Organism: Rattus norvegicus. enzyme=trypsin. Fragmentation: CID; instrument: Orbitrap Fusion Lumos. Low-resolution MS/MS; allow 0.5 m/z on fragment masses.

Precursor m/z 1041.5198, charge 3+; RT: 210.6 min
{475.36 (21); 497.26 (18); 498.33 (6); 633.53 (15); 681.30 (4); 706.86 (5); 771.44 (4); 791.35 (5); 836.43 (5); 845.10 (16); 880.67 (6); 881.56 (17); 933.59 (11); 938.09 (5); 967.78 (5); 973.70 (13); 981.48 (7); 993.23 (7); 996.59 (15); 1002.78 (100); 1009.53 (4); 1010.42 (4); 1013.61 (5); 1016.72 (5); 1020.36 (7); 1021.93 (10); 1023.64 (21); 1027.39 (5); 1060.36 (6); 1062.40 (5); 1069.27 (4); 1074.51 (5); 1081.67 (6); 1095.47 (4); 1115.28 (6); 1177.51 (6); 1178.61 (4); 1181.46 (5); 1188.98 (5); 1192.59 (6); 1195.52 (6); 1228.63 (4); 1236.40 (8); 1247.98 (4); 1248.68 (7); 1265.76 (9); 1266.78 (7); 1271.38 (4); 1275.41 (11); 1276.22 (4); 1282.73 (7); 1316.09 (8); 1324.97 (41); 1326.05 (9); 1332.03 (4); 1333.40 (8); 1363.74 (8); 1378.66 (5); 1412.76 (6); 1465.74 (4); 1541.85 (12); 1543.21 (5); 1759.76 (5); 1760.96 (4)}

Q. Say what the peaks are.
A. {"y2": 475.36, "b3": 497.26, "b3 M+1": 498.33, "b11++": 633.53, "b12++": 706.86, "b13++": 771.44, "y12++": 791.35, "b14++": 845.10, "b15++": 880.67, "b7": 881.56, "y6": 933.59, "b16++": 938.09, "b17++": 973.70, "b24+++": 1002.78, "b8": 1009.53, "y16++": 1021.93, "b11": 1265.76, "b11 M+1": 1266.78, "b22++": 1275.41, "b23++": 1324.97, "b12": 1412.76, "b13": 1541.85}

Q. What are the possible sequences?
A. [TMT6plex]-APVPSTVQANAFEFADADEDDEVK[TMT6plex]V
Certainty: very high, 99%

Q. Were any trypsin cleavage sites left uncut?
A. The count is 1, after K24.

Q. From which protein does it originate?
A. Cdc42 effector protein 1 (Cdc42ep1, A1A5P0), residues 364 to 388.

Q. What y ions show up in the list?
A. y2, y6, y12 and y16.

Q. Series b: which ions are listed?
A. b3, b7, b8, b11, b12, b13, b14, b15, b16, b17, b22, b23 and b24.